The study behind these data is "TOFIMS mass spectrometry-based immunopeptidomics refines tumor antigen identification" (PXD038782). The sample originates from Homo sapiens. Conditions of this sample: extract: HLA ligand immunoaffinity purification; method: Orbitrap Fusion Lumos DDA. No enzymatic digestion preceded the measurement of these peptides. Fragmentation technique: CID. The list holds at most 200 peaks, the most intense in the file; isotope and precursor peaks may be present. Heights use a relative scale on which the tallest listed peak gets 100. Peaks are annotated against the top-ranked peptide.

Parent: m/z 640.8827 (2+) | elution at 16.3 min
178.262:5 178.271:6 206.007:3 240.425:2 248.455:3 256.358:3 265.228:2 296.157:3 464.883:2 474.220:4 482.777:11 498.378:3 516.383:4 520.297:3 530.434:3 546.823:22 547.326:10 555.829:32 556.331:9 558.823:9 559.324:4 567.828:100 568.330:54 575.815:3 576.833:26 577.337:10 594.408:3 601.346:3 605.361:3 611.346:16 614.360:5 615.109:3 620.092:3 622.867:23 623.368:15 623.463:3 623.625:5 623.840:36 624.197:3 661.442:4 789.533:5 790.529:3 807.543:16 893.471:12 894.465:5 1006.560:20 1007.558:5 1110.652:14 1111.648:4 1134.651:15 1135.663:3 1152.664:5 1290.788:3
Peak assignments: 516.383: y4, 807.543: y6, 1110.652: y9, 555.829: y9++, 605.361: y10++, 474.220: b5, 893.471: b8, 1006.560: b9, 1134.651: b10, 567.828: b10++, 498.378: y4-H2O, 546.823: y9-H2O++, 558.823: b10-H2O++, 547.326: y9-H2O++ iso1, 556.331: y9++ iso1, 559.324: b10-H2O++ iso1, 568.330: b10++ iso1, 1007.558: b9 iso1, 1111.648: y9 iso1, 1135.663: b10 iso1
Match: AVSTDYKKLKK (confidence 0.99)
PTMs: none | Chemical formula: C58H101N15O17 | Theoretical neutral mass: 1279.7500 Da | Explained intensity: 60% | Bonds covered: 7 of 10 | Source protein: NADH dehydrogenase [ubiquinone] 1 alpha subcomplex subunit 4-like 2 (NDUFA4L2, Q9NRX3) | Measured neutral mass: 1279.751 Da